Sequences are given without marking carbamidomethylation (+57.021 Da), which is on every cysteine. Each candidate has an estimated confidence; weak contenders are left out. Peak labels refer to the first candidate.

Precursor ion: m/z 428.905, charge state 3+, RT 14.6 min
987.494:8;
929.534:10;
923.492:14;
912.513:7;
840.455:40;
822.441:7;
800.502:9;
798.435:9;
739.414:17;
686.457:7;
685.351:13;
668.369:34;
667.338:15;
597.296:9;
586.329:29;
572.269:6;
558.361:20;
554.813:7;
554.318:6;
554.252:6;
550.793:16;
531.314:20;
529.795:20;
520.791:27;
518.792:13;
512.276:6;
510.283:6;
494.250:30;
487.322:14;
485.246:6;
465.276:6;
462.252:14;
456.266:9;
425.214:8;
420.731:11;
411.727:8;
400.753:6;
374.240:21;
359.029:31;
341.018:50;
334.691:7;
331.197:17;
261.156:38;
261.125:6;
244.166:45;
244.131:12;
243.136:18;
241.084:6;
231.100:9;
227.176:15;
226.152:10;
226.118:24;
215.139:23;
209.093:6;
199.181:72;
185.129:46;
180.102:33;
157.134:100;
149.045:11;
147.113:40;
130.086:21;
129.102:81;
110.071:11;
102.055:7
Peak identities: 147.11 y1 +K | 244.17 y2 +P | 331.20 y3 +S | 531.31 y5 +SL | 668.37 y6 +H | 334.69 y6^2 | 739.41 y7 +A | 840.46 y8 +T | 420.73 y8^2 | 987.49 y9 +M[Oxidation] | 494.25 y9^2 | 550.79 y10^2 +L | 185.13 b2 +LA | 129.10 y1-18 | 130.09 y1-17 | 822.44 y8-18 | 411.73 y8-18^2 | 923.49 y9-64 | 462.25 y9-64^2 | 485.25 y9-18^2 | 518.79 y10-64^2 | 157.13 a2 | 425.21 internal-HSLS | 110.07 Imm-H
Rank 1: LALM[Oxidation]TAHSLSPK (almost certain, 99%)
PTMs: oxidation on M4
Elemental formula: C56H97N15O17S
Share of listed intensity explained: 49%
Taxon: Saccharomyces cerevisiae
Likely also present: LLEENKAILNK (3+, m/z 428.92): 227.18 b2 | 261.16 y2 | 374.24 y3 | 487.32 y4 | 558.36 y5 | 686.46 y6 | 798.44 b7 | 800.50 y7

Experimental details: Organism(s): Saccharomyces cerevisiae. IgG bead immunoprecipitation from S-phase yeast extracts; SDS-PAGE on 4-12% Bis-Tris gels; each lane cut into 40 slices, trypsin digested (GeLC40); LC-MS/MS on Orbitrap Exploris 480; Scaffold analysis. Experimental condition: strain: W303 background; material: cell extract immunoprecipitate; time: mid S-phase; extract: IgG immunoprecipitation, gel lane cut into 40 slices. The digest was prepared with trypsin. The spectra were recorded on Orbitrap Exploris 480.